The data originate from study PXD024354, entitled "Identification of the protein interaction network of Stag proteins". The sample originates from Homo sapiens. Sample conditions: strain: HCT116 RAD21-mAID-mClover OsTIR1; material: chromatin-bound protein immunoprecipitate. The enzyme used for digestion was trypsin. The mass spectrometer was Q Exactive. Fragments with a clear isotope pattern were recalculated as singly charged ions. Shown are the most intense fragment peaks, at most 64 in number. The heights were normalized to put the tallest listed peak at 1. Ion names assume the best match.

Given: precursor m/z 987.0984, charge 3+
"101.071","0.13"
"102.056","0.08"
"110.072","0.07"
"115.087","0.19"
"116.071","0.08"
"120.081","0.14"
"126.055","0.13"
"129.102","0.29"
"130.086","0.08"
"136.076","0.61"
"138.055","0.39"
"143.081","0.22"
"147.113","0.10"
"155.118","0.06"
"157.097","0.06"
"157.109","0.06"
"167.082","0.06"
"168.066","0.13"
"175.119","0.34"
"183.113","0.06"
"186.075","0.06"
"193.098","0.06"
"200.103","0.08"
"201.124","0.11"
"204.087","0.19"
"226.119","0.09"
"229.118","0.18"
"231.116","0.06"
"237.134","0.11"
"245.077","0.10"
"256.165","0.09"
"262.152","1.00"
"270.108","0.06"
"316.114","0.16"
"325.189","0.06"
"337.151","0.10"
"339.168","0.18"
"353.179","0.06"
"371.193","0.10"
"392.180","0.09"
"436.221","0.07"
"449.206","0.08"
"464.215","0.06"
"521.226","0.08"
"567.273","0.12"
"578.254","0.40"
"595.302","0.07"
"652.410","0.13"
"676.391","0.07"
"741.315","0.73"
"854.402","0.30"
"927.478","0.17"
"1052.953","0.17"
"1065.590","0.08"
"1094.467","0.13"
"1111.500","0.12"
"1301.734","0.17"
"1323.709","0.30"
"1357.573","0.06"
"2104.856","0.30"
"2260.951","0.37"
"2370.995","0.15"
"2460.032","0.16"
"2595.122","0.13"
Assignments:
Imm-Q	101.07
Imm-E	102.06
a2	115.09
internal-GV-28	129.10
Imm-Y	136.08
b2	143.08
internal-GV	157.10
y1-18	157.11
y1	175.12
internal-AQ	200.10
internal-LD-28	201.12
internal-LD	229.12
internal-DE	245.08
b3	256.17
y2	262.15
internal-DEA	316.11
b4-18	353.18
b4	371.19
y4	464.22
y5	521.23
y6	578.25
y7	741.32
y8	854.40
y19(2+)	1052.95
y10-17	1094.47
y10	1111.50
y19	2104.86
y21	2260.95
y22-18	2371.00
y23	2460.03
Peptide call: AALDEAQGVGLDSTGYYDQEIYGGSDSR, carrying a sodium ion in place of a proton (+21.982 Da) at an undetermined site [0.90]
Source protein: Splicing factor 3B subunit 1 (SF3B1, O75533); Residues: 23-50